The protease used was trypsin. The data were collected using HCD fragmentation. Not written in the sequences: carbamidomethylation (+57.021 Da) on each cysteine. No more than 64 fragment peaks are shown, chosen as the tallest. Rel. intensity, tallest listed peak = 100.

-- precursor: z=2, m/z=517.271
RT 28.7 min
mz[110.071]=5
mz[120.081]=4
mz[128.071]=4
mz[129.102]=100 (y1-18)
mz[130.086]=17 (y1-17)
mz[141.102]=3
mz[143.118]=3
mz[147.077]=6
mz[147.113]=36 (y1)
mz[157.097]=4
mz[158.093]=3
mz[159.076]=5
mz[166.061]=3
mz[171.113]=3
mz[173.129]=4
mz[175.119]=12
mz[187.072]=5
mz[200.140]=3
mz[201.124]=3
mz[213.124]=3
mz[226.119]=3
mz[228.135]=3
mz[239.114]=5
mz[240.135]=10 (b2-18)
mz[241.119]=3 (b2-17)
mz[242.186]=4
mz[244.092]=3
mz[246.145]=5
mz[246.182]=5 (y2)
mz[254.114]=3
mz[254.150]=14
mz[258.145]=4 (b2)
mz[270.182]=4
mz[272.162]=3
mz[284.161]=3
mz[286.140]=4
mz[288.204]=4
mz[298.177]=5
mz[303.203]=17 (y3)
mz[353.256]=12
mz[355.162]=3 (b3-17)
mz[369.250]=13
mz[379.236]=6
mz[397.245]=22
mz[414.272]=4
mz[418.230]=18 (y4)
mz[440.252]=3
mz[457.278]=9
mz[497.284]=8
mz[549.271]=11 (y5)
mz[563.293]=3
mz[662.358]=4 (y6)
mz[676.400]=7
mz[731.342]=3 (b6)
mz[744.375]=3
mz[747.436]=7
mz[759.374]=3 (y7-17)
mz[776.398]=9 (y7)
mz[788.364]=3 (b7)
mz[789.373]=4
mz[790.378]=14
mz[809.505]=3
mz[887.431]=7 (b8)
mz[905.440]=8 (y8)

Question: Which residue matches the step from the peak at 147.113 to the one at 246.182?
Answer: A gap of 99.069 fits valine (V), residue mass 99.068.

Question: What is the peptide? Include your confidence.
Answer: KENLMN[Deamidated]GVK
Estimated confidence: 99%

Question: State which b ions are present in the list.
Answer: b2, b6, b7 and b8.

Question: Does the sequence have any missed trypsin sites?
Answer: 1 found, after K1.